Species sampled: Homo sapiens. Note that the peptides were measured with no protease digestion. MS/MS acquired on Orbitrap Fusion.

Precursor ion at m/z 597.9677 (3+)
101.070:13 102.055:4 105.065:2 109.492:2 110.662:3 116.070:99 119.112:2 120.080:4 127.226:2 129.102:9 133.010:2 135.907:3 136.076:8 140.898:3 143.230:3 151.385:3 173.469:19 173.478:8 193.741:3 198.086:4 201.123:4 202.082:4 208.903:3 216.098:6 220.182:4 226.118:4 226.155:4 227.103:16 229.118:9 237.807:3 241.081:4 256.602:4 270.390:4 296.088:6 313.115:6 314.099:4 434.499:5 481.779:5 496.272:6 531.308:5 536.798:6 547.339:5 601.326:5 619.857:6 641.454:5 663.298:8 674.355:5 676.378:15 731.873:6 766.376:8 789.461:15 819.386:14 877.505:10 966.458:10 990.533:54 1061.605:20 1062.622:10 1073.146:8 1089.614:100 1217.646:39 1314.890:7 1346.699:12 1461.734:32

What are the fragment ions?
101.07: Q immonium
102.06: E immonium
116.07: y1
136.08: Y immonium
198.09: int. SQ-H2O
201.12: int. LS
202.08: int. SN
216.10: int. SQ
226.12: y2-H2O
227.10: y2-NH3
536.80: b9-NH3^2+
547.34: b4
676.38: b5
766.38: b13-NH3^2+
789.46: b6
990.53: b8
1061.61: a9
1089.61: b9
1217.65: b10
1346.70: b11
1461.73: b12

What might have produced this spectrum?
RKVYELSNVQEDSQP (0.99)